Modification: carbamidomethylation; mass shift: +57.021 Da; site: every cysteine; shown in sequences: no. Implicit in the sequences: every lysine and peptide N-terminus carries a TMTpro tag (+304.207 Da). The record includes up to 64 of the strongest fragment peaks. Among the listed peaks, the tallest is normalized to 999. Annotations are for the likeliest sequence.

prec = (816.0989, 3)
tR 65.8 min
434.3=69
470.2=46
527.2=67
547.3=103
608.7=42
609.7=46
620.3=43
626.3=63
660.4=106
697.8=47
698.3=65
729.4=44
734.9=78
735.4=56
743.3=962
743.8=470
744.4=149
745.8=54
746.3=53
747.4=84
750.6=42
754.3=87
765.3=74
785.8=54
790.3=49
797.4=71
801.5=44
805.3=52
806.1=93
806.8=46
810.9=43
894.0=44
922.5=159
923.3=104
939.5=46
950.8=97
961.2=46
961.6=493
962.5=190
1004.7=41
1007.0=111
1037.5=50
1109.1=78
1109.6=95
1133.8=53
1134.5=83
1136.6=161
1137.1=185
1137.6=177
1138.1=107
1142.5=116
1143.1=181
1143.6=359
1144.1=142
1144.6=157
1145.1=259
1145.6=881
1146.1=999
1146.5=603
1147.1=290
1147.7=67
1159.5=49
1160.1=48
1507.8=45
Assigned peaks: 939.5: y8; 527.2: y9^2+ +N; 743.3: y13^2+; 950.8: y17^2+; 1007.0: y18^2+ +I; 434.3: b1 +E; 547.3: b2 +I; 660.4: b3 +L; 747.4: b4 +S; 961.6: b6 +VD; 1507.8: b11; 1137.1: b18^2+; 626.3: y5-17; 922.5: y8-17; 729.4: b4-18; 754.3: b11^2+ or y6-17; 923.3: y8-17 iso1; 962.5: b6 iso1
Sequence: EILSVDCSANNPAQAQLRR (confidence 99%)
Chemical formula: C95[13C]7H173N31[15N]2O34S
Monoisotopic mass: 2445.2719 Da
Explained intensity: 31%
Bond coverage: 8 of 18
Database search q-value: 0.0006
From protein: Clusterin (CLU, A0A5F7ZJ02)
Position in protein: 347-365
Organism: Macaca mulatta
Measured neutral mass: 2445.275 Da
Order not fixed by the main ion series: V5-D6, C7-N10, P12-R18

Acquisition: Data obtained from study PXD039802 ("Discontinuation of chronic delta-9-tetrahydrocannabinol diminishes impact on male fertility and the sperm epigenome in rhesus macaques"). This one is from Macaca mulatta. Conditions of this sample: run type: fraction series; material: seminal fluid; mixed conditions: pre-THC, moderate THC, heavy THC and post-discontinuation samples plus pooled reference. Enzyme: trypsin. MS/MS acquired on Orbitrap Fusion. Expect fragment mass errors of up to 0.5 m/z.